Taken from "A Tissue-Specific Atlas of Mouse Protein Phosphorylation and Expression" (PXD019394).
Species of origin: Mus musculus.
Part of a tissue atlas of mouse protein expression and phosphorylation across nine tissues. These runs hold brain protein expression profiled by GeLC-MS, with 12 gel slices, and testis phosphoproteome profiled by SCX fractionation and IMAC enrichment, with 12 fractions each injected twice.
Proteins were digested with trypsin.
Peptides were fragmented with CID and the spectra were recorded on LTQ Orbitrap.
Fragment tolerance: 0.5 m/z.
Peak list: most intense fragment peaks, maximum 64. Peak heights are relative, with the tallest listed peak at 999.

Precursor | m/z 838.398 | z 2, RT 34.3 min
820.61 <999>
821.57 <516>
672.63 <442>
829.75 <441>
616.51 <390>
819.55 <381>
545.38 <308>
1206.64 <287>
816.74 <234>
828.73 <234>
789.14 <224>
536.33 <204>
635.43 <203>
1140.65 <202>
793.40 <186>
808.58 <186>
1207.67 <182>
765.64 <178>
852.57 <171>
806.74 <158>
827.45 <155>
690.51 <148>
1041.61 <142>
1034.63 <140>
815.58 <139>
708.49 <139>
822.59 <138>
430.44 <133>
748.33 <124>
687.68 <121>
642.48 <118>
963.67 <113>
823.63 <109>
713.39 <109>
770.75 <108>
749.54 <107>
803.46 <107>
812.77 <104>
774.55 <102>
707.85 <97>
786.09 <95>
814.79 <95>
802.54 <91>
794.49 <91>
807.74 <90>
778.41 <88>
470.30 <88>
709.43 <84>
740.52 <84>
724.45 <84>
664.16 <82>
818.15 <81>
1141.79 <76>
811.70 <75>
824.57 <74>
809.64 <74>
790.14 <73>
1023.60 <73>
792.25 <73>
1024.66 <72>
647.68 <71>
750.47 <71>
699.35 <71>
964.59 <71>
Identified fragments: 536.33 y4 | 635.43 y5 +V | 963.67 y8 +NTI | 1034.63 y9 +A | 1206.64 y11 +GD | 672.63 y12²⁺ +H | 470.30 b4 | 642.48 b6 +GD | 713.39 b7 +A | 827.45 b8 +N | 1041.61 b10 +TI | 1140.65 b11 +V | 1023.60 b10-H2O | 829.75 precursor-H2O²⁺ | 964.59 y8 isotope | 1141.79 b11 isotope | 1207.67 y11 isotope
Proposed sequence: FNAHGDANTIVC(+71.04)NTK
Confidence in the match: moderate
Close rivals: -